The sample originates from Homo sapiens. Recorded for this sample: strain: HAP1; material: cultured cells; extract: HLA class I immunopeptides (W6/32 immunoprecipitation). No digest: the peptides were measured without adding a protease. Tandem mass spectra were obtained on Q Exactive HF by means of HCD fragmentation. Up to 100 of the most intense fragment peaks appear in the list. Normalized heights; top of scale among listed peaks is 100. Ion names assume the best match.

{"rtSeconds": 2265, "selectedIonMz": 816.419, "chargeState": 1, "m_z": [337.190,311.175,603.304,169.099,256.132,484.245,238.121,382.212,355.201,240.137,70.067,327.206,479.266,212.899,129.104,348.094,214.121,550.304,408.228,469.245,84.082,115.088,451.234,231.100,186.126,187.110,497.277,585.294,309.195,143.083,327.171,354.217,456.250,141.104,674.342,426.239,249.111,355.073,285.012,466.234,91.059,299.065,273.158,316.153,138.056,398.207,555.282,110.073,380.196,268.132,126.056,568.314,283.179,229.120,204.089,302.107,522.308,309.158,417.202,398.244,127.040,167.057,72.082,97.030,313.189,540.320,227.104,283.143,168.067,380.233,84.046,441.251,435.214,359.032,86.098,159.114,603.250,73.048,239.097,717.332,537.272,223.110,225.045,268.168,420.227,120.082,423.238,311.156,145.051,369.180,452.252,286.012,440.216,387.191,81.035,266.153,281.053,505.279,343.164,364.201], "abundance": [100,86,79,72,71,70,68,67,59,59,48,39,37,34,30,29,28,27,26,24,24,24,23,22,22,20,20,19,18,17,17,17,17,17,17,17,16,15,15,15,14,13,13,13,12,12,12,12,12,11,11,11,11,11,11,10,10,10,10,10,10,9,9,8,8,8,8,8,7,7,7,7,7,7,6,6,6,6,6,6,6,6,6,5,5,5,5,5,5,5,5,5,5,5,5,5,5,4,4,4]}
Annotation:
* 249.111 = y2 +ET
* 435.214 = y4 +SV
* 603.304 = y6 +PA
* 674.342 = y7 +A
* 143.083 = b2 +AA
* 214.121 = b3 +A
* 311.175 = b4 +P
* 382.212 = b5 +A
* 469.245 = b6 +S
* 568.314 = b7 +V
* 231.100 = y2-H2O
* 417.202 = y4-H2O
* 585.294 = y6-H2O
* 364.201 = b5-H2O
* 451.234 = b6-H2O
* 550.304 = b7-H2O
* 115.088 = a2
* 186.126 = a3
* 283.179 = a4
* 354.217 = a5
* 441.251 = a6
* 540.320 = a7
* 238.121 = PAS-H2O internal
* 240.137 = AAP internal
* 256.132 = PAS internal
* 316.153 = SVE internal
* 327.171 = APAS internal
* 355.201 = PASV internal
* 387.191 = ASVE internal
* 484.245 = PASVE internal
* 70.067 = imm(P)
* 72.082 = imm(V)
* 84.046 = imm(E-H2O)
Peptide call: AAAPASVET
Confidence: high
Modifications: none; Elemental formula: C34H57N9O14; Theoretical neutral mass: 815.4025 Da; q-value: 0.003; Protein match: Protein enabled homolog (ENAH, Q8N8S7); Species: Homo sapiens; Precursor neutral mass: 815.412 Da